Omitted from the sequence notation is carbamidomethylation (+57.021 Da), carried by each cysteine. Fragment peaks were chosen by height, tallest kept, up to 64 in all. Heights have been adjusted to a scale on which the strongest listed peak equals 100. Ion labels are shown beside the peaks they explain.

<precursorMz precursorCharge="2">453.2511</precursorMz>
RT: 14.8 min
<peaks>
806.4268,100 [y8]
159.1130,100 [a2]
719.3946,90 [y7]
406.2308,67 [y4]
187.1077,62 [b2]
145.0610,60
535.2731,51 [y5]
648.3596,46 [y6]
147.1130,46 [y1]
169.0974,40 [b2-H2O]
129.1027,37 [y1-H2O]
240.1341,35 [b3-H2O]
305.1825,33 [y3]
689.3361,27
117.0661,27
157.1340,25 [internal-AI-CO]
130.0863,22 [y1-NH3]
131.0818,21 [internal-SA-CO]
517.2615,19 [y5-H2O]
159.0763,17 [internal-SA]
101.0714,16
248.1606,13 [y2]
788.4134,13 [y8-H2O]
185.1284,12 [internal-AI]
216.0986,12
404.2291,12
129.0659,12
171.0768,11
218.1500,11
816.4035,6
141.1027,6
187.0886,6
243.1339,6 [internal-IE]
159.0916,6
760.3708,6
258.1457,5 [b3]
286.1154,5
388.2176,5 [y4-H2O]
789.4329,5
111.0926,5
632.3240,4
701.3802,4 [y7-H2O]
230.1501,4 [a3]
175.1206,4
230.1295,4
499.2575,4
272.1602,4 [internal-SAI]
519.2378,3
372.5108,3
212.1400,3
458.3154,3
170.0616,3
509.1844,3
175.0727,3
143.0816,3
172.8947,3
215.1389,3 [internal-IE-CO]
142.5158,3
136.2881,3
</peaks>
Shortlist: {"VSAIETGTK": "confident"}
Modified residues: none; Elemental formula: C38H68N10O15; Calculated mass: 904.4866 Da; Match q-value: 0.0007; Residues whose order the peaks leave open: none

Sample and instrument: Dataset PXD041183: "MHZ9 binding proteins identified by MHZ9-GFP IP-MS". Organism(s): Oryza sativa. The study identifies proteins that bind the rice protein MHZ9 by immunoprecipitation and mass spectrometry. Ethylene-treated etiolated seedlings expressing GFP-MHZ9 were to be compared with wild-type seedlings as negative control. Protein digestion was performed with trypsin. Instrument for these spectra: Q Exactive.